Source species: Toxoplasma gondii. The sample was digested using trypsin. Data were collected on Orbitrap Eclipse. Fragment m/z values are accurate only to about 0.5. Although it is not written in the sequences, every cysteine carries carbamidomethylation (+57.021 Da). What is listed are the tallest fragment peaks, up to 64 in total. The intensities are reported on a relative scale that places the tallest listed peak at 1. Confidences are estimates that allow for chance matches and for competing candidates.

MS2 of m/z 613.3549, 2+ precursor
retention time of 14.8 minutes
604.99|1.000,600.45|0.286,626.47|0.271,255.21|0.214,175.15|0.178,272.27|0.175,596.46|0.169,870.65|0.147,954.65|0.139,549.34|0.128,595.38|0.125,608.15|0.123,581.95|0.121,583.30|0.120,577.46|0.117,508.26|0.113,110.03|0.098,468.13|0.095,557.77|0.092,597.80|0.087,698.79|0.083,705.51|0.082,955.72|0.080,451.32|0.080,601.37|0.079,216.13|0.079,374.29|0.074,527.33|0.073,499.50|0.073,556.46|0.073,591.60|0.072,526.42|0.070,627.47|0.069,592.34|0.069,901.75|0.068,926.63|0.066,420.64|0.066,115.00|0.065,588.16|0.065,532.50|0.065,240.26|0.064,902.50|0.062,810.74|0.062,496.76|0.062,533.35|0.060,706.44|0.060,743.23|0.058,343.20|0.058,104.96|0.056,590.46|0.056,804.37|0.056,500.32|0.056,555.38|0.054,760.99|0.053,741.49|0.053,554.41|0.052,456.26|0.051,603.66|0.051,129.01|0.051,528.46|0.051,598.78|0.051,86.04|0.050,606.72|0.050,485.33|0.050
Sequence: KAREDVLAAPR - 99%
Mods: none
Chemical formula: C52H92N18O16
Monoisotopic mass: 1224.6939 Da
Precursor mass error: +1.1 ppm
Intensity explained: 33%
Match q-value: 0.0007
From protein: Uncharacterized protein (TGME49_297810, A0A125YGW7)
Residues: 184-194
Protein's organism: Toxoplasma gondii
Ions assigned: y1 at 175.15 | y2 at 272.27 | y3 at 343.20 | y5 at 527.33 | y6 at 626.47 | y7 at 741.49 | y8 at 870.65 | y10++ at 549.34 | b4 at 485.33 | b5 at 600.45 | b9 at 954.65 | y2-NH3 at 255.21 | b5-NH3 at 583.30 | a9 at 926.63 | b5 iso1 at 601.37 | y6 iso1 at 627.47 | b9 iso1 at 955.72